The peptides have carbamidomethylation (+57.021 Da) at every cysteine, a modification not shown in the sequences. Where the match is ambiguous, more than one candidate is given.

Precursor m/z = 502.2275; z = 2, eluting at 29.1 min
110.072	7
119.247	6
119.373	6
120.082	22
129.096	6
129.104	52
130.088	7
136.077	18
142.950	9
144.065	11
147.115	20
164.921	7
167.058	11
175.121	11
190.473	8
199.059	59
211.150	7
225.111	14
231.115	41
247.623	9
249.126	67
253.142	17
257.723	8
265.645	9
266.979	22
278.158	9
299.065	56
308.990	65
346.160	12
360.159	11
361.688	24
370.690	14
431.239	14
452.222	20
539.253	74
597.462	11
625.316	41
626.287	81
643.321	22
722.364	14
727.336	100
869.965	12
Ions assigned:
ion	m/z
y1 +K	147.12
y2 +M	278.16
y4 +SS	452.22
y5 +S	539.25
y6 +S	626.29
y7 +T	727.34
y1-H2O	129.10
y1-NH3	130.09
b3-H2O	360.16
a2	249.13
Imm-F	120.08
Top candidate: Q(deam)FTSSSSMK
Estimated probability: 99%
Mods: deamidation on Q1
Monoisotopic mass: 1002.4328 Da
Error: +7.6 ppm
Share of listed intensity explained: 45%
Cleavages seen: 6 of 8

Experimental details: Sample organism: Homo sapiens. The digest was prepared with trypsin. Fragmentation technique: HCD.